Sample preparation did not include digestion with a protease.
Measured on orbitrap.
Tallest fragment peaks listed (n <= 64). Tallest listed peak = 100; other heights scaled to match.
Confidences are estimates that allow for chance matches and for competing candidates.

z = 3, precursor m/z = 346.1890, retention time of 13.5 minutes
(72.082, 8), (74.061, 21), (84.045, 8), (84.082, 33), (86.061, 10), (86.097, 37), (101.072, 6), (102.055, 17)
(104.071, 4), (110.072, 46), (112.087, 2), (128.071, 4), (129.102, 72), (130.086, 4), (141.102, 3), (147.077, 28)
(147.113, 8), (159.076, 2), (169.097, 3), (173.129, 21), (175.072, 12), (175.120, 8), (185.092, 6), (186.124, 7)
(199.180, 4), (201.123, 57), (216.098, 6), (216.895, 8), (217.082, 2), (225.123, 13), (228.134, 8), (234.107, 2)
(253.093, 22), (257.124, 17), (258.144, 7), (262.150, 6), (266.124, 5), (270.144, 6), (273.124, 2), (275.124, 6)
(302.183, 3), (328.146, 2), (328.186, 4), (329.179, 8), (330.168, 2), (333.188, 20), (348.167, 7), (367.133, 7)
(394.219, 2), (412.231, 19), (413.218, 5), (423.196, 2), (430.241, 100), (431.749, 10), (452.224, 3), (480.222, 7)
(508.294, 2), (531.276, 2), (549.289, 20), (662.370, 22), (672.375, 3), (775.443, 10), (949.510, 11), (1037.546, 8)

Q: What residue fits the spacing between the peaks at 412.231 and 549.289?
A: The difference is 137.058, which corresponds to histidine (H), residue mass 137.059.

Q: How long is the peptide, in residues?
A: Residue count: 9.

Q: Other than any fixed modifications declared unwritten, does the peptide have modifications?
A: No modification to report.

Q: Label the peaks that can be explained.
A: 74.061 is y1²⁺ | 84.045 is imm. Q-NH3 | 84.082 is imm. K-NH3 | 86.097 is imm. L/I | 101.072 is imm. Q | 110.072 is imm. H | 129.102 is y1-H2O | 130.086 is y1-NH3 | 147.077 is a2 | 147.113 is y1 | 175.072 is b2 | 234.107 is a3 | 258.144 is y2-NH3 | 394.219 is y3-H2O | 412.231 is y3 | 431.749 is y7²⁺ | 531.276 is y4-H2O | 549.289 is y4 | 662.370 is y5

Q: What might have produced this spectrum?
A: SSSLIHHQK, 0.99

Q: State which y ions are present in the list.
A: y1, y3, y4, y5 and y7.

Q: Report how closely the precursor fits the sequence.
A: Using the theoretical m/z of 346.1893, one obtains an error of -0.9 ppm.

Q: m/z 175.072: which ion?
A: The peak at m/z 175.072 is b2: the first 2 residues (SS), charge 1+.

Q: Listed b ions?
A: b2.